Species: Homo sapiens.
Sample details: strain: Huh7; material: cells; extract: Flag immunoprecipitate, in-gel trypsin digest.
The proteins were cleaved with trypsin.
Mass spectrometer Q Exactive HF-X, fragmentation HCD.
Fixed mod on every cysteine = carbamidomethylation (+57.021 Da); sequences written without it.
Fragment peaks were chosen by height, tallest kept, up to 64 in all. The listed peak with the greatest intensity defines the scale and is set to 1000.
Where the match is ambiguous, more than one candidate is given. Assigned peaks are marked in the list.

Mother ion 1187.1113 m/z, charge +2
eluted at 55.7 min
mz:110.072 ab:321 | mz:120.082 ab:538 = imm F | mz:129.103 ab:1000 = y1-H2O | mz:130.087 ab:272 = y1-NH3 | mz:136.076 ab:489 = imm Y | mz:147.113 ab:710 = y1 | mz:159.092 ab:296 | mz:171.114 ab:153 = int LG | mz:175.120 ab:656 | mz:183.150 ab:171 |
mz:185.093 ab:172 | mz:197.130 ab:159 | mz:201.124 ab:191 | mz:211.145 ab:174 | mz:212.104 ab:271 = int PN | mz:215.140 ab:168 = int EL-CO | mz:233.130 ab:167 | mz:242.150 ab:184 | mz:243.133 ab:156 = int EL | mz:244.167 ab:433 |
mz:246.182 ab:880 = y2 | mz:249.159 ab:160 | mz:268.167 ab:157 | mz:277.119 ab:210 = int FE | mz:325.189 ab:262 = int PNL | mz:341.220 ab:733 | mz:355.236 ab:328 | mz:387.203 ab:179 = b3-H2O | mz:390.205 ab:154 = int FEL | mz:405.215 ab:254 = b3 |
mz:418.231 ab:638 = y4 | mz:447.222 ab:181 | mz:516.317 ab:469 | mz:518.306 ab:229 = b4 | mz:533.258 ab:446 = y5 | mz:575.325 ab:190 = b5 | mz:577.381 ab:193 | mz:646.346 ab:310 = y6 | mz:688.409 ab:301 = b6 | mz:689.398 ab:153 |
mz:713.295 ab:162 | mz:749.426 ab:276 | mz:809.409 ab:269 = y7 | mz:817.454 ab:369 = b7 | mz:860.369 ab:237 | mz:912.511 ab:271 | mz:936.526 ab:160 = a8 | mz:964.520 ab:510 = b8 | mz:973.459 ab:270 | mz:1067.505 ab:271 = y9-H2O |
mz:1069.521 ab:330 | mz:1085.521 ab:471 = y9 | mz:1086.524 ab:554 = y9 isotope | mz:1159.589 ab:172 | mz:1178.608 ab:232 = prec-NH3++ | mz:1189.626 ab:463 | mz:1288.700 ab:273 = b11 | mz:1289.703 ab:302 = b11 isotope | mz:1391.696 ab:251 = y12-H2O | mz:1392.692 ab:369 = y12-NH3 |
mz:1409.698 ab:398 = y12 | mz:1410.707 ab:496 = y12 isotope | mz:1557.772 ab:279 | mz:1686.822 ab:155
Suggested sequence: KFELGLEFPNLP[Oxidation]YYIDGDVK (75%); or something unlisted (25%)